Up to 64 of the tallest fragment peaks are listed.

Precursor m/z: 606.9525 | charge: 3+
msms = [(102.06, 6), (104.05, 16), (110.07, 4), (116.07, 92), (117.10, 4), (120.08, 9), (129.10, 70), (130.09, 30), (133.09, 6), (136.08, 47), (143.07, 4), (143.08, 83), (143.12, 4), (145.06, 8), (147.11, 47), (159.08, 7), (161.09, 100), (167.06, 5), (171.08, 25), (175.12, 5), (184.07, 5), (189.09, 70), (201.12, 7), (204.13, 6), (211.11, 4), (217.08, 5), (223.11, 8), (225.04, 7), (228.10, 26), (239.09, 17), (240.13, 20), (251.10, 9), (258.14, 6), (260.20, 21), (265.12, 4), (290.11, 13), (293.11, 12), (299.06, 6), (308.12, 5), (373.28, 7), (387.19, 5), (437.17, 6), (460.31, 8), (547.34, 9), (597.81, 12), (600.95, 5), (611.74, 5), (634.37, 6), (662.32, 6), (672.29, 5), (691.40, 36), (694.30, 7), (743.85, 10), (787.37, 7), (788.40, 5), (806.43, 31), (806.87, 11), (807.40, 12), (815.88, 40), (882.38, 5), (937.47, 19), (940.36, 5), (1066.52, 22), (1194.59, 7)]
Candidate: STGSYEKEMDGSSSLIK
Probability: 99%
PTMs: none
Chemical formula: C75H123N19O31S
Mass error: +0.2 ppm
Matched intensity: 73%
Bond coverage: 15 of 16
Source protein: Complement component C8 alpha chain (c8a, A0A1S3LZ65)
Residues: 432-448
Protein's organism: Salmo salar
Annotated peaks:
imm. E: 102.06
imm. M: 104.05
y1-H2O: 129.10
y1-NH3: 130.09
imm. Y: 136.08
GS internal: 145.06
y1: 147.11
TG internal: 159.08
a2: 161.09
b2-H2O: 171.08
b2: 189.09
SL internal: 201.12
SY-CO internal: 223.11
b3-H2O: 228.10
EK-H2O internal: 240.13
SY internal: 251.10
EK internal: 258.14
y2: 260.20
YE-CO internal: 265.12
GSY-H2O internal: 290.11
YE internal: 293.11
GSY internal: 308.12
y3: 373.28
EKE internal: 387.19
GSYE internal: 437.17
y4: 460.31
y5: 547.34
y11++: 597.81
p-H2O+++: 600.95
y6: 634.37
y12++: 662.32
y7: 691.40
y13++: 743.85
y14++: 787.37
y8: 806.43
y15-H2O++: 806.87
y15++: 815.88
b8: 882.38
y9: 937.47
y10: 1066.52
y11: 1194.59

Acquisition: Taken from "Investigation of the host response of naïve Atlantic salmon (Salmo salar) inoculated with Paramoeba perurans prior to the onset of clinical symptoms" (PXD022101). In terms of species, the sample is from Salmo salar. Recorded for this sample: material: blood serum. The enzyme used for digestion was trypsin. Acquisition details: instrument Q Exactive, fragmentation HCD.